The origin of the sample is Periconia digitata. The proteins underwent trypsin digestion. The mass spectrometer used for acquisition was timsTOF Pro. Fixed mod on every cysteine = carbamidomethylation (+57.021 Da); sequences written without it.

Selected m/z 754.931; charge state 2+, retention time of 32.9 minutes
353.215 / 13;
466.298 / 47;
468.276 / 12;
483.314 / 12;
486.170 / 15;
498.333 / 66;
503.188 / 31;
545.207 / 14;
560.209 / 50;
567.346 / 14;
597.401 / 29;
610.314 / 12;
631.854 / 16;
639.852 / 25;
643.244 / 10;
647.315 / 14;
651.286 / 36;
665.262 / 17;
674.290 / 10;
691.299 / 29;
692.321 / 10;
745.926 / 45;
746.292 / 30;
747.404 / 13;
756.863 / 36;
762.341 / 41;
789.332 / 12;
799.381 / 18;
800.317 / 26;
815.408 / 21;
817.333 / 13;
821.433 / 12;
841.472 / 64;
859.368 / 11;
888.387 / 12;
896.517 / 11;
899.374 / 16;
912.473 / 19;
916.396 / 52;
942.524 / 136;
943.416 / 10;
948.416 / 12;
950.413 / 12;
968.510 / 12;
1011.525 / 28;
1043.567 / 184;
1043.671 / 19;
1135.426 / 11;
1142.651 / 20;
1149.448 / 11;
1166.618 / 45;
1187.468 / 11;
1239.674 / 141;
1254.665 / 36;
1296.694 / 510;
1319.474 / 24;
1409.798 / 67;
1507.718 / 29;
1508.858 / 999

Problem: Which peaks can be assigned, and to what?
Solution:
ion	m/z
y4	498.333
y5	597.401
y7	841.472
y8	942.524
y9	1043.567
y10	1142.651
y11	1239.674
y12	1296.694
y13	1409.798
b5	466.298
b6	567.346
b9	912.473
b10	1011.525
y12-H2O^2	639.852
precursor-H2O^2	745.926
precursor	1508.858

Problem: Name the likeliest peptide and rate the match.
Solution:
1) VLGPVTTDEVPIIR [99%]

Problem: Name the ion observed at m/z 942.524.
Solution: The signal at m/z 942.524 corresponds to y8, namely the last 8 residues (TDEVPIIR), charge 1+.

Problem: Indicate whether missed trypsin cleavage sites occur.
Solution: Zero.

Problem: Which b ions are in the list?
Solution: b5, b6, b9 and b10.